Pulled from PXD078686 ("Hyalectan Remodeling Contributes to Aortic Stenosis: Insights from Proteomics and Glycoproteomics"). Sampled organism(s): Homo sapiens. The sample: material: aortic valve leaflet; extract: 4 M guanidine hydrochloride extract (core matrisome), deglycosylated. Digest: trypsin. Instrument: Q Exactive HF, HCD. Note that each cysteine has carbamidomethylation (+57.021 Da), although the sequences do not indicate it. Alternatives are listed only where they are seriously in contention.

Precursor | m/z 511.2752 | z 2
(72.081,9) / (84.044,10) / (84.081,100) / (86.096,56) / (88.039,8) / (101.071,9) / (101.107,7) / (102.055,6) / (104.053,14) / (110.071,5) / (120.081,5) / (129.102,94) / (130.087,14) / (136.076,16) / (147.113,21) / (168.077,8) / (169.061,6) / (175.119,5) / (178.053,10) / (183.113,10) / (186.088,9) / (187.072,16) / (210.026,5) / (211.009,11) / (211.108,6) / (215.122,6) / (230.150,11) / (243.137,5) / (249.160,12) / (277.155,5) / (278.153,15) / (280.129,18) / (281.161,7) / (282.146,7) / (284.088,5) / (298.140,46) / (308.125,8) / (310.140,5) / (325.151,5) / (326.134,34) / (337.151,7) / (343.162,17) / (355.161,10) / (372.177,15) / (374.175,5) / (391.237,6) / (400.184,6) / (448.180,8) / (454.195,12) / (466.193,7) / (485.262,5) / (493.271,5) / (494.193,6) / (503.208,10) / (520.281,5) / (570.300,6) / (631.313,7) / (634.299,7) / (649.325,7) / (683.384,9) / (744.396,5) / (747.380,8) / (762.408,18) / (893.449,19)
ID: KMLEEIMK
Chance of being right: 99%
Competing matches: -
Formula: C44H80N10O13S2 | Calculated mass: 1020.5348 Da | Error: +1.0 ppm | Matched intensity: 50% | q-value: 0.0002 | Species: Homo sapiens | Neutral mass: 1020.536 Da
Ion assignments:
- immonium K-NH3, 84.081
- y1-H2O, 129.102
- immonium L/I, 86.096
- y1, 147.113
- y7, 893.449
- y6, 762.408
- y2, 278.153
- internal-LEE, 372.177
- y1-NH3, 130.087
- immonium M, 104.053
- immonium E-H2O, 84.044
- y5, 649.325
- b5, 631.313
- a1, 101.107
- y3, 391.237
- immonium E, 102.055
- b6, 744.396
- internal-MLE, 374.175
- y4, 520.281
- internal-LEEI, 485.262